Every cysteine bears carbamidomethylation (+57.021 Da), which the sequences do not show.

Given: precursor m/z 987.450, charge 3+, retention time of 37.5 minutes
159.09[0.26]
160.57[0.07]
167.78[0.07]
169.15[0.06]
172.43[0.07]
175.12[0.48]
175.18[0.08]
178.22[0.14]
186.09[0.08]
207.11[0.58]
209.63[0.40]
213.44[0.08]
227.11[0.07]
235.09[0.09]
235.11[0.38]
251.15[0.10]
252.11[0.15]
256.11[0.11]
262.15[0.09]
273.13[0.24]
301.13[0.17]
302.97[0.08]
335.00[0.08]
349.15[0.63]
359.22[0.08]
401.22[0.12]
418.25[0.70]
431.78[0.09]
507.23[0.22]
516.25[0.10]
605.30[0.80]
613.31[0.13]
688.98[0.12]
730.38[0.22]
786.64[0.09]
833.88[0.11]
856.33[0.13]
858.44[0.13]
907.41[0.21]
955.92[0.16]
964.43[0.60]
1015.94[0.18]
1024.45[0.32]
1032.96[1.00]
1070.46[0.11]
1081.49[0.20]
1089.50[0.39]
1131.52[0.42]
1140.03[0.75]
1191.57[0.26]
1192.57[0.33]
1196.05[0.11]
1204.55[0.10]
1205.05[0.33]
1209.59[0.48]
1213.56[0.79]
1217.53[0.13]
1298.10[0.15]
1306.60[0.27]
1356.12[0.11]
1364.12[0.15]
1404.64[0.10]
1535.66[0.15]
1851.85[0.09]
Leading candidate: YANWFTLHNFNNNDGNYQTIDSRR [99%]
Modified residues: none | Chemical formula: C130H182N40O41 | Intensity explained: 77% | Organism: Flavobacterium johnsoniae | Order taken from the database: Y1-A2, N11-D14, G15-D21, S22-R23
Explained peaks:
m/z 159.09: immonium W
m/z 175.12: y1
m/z 186.09: internal-AN
m/z 207.11: a2
m/z 209.63: y3^2+
m/z 235.11: b2
m/z 251.15: internal-LH
m/z 252.11: internal-HN
m/z 273.13: internal-NW-28
m/z 301.13: internal-NW
m/z 349.15: b3
m/z 401.22: y3-17
m/z 418.25: y3
m/z 516.25: y4-17
m/z 605.30: y10^2+
m/z 730.38: y6-17
m/z 833.88: y14^2+
m/z 858.44: y7-17
m/z 907.41: y15^2+
m/z 955.92: y16-17^2+
m/z 964.43: y16^2+
m/z 1024.45: y17-17^2+
m/z 1032.96: y17^2+
m/z 1089.50: y18^2+
m/z 1131.52: y19-17^2+
m/z 1140.03: y19^2+
m/z 1192.57: y10-17
m/z 1204.55: y20-18^2+
m/z 1205.05: y20-17^2+
m/z 1209.59: y10
m/z 1213.56: y20^2+
m/z 1298.10: y21-17^2+
m/z 1306.60: y21^2+

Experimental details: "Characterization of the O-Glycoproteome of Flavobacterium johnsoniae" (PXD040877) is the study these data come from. Sample species: Flavobacterium johnsoniae UW101. Recorded for this sample: strain: UW101; extract: SDS-PAGE gel bands, trypsin digest. The digestion used trypsin. The instrument was Orbitrap Fusion Lumos.